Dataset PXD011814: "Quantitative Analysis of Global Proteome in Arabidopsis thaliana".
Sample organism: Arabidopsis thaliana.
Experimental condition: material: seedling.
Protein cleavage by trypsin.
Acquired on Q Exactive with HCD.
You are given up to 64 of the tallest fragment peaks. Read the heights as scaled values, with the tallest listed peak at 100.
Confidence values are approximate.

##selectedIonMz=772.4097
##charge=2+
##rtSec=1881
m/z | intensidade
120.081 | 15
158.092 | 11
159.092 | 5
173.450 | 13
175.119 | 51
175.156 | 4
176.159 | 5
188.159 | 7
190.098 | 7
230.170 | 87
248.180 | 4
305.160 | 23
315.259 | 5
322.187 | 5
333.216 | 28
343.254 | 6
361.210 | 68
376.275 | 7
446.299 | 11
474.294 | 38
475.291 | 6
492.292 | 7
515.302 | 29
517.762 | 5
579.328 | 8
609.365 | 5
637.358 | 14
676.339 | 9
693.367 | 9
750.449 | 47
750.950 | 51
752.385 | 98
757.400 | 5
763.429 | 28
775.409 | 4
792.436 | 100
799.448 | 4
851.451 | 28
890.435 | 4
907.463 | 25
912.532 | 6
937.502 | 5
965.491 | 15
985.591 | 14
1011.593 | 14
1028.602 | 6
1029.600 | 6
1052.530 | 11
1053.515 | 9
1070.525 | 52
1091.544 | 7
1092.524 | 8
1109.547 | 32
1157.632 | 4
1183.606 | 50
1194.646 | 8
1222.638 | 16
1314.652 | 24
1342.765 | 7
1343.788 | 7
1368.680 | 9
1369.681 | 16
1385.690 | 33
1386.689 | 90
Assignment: [+229.1629]-MIYDVNSGLFR (0.99)
PTMs: a TMT 6/10/11-plex tag on the N-terminus | Molecular formula: C67[13C]4H111N16[15N]O19S | Share of listed intensity explained: 63% | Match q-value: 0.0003 | Organism: Arabidopsis thaliana | Observed mass: 1542.805 Da
Explained peaks: 120.081 immonium F, 158.092 y1-NH3, 175.119 y1, 230.170 cleaved tag, 305.160 y2-NH3, 322.187 y2, 333.216 a1, 361.210 b1, 446.299 a2, 474.294 b2, 492.292 y4, 579.328 y5, 609.365 a3, 637.358 b3, 676.339 y6-NH3, 693.367 y6, 752.385 b4, 775.409 y7-NH3, 792.436 y7, 851.451 b5, 890.435 y8-NH3, 907.463 y8, 937.502 a6, 965.491 b6, 1052.530 b7, 1070.525 y9, 1091.544 b8-H2O, 1092.524 b8-NH3, 1109.547 b8, 1183.606 y10, 1222.638 b9